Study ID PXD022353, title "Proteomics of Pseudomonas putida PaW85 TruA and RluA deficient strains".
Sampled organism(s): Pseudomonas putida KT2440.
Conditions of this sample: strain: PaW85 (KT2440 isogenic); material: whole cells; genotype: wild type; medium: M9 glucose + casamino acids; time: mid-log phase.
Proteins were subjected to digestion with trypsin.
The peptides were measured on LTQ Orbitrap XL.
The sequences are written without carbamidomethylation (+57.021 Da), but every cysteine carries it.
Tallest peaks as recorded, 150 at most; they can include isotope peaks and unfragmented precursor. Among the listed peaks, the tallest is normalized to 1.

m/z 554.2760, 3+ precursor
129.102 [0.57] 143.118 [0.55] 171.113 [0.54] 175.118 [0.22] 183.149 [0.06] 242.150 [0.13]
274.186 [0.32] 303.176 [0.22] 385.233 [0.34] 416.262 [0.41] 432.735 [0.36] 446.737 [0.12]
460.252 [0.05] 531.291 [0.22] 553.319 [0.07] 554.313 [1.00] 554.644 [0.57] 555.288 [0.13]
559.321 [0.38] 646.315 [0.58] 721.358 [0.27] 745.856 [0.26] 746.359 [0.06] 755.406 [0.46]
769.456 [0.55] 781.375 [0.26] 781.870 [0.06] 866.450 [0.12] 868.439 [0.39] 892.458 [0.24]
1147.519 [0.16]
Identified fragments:
175.118 y1
303.176 y3
416.262 y4
531.291 y5
646.315 y6
1147.519 y11
745.856 y15^2+
781.375 y16^2+
171.113 b2
242.150 b3
143.118 a2
746.359 y15^2+ isotope
781.870 y16^2+ isotope
Shortlist:
1. VAASGKDSDALDDLGAR [confident, 99%]
Elemental formula: C67H113N21O28
Monoisotopic mass: 1659.8064 Da
Explained intensity: 38%
Backbone bonds with an ion: 9 of 16
Protein: Short-chain dehydrogenase (PP_0738, Q88PW0)
Location: 31-47
Measured neutral mass: 1659.806 Da
Order not shown by the fragments: S4-K6, D7-L11, G15-A16